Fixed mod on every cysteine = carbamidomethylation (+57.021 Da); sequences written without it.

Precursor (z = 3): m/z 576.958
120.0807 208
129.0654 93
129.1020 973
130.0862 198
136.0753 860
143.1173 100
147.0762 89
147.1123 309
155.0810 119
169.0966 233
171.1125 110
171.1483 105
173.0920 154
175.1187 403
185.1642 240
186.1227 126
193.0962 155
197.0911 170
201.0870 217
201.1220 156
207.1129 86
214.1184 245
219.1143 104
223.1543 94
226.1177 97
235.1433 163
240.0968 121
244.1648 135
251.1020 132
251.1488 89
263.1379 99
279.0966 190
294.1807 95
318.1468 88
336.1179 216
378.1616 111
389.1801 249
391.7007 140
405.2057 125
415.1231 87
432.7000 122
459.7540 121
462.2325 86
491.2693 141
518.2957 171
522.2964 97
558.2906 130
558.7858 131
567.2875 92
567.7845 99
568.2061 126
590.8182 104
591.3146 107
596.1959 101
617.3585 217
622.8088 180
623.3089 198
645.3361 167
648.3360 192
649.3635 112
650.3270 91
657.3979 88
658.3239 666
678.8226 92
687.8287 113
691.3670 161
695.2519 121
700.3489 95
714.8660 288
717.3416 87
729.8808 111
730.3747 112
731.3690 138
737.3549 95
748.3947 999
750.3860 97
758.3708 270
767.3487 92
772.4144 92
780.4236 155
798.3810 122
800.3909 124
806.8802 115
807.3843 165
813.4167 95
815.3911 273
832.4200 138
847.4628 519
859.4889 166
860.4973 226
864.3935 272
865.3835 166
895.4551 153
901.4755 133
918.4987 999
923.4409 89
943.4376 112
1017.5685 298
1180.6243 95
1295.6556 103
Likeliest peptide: VNGYDYVAVGNSTNKK
Confidence: high, 99%
Other contenders: none in contention
Modifications: none; Elemental formula: C75H117N21O26; Theoretical neutral mass: 1727.8479 Da; Cleavages seen: 10 of 15
Assigned peaks:
| m/z | ion |
|---|---|
| 129.1020 | y1-H2O |
| 130.0862 | y1-NH3 |
| 136.0753 | Y immonium |
| 147.1123 | y1 |
| 186.1227 | a2 |
| 197.0911 | b2-NH3 |
| 214.1184 | b2 |
| 336.1179 | int(GYD) |
| 459.7540 | y9 2+ |
| 590.8182 | y11 2+ |
| 591.3146 | y11 2+ isotope |
| 648.3360 | y12 2+ |
| 691.3670 | y6 |
| 730.3747 | y7-H2O |
| 731.3690 | y7-NH3 |
| 748.3947 | y7 |
| 758.3708 | y14 2+ |
| 806.8802 | y15-NH3 2+ |
| 807.3843 | y15-NH3 2+ isotope |
| 815.3911 | y15 2+ |
| 847.4628 | y8 |
| 864.3935 | b8-H2O |
| 901.4755 | y9-NH3 |
| 918.4987 | y9 |
| 1017.5685 | y10 |
| 1180.6243 | y11 |
| 1295.6556 | y12 |
Another precursor seems to contribute: DGSDYVINGSK [z=2] - y4 405.2057, y5 518.2957, y6 617.3585, y7 780.4236, y8 895.4551

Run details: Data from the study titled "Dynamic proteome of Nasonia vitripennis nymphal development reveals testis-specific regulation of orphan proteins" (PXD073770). The sample comes from Nasonia vitripennis. Cleaved with trypsin. Which instrument? Q Exactive HF.